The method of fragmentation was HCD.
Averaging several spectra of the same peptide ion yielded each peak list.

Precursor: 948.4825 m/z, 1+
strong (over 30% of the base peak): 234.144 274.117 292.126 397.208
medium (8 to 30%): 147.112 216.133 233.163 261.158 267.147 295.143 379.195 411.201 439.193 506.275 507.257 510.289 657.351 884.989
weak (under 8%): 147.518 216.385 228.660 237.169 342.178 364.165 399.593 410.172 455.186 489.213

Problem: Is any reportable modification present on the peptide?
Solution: No reportable modification.

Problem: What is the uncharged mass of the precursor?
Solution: Neutral mass = 1 × (m/z − 1.00728) = 947.475 Da.

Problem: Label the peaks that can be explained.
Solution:
147.112  y1 +K
234.144  y2 +S
397.208  y3 +Y
510.289  y4 +L
657.351  y5 +F
292.126  b3 +GSF
439.193  b4 +F
216.133  y2-H2O
379.195  y3-H2O
411.201  a4
233.163  int(FL-CO)
261.158  int(FL)
267.147  int(FF-CO)
295.143  int(FF)

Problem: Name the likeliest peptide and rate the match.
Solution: GSFFLYSK
Estimated confidence: 99%

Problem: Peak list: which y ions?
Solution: y1, y2, y3, y4 and y5.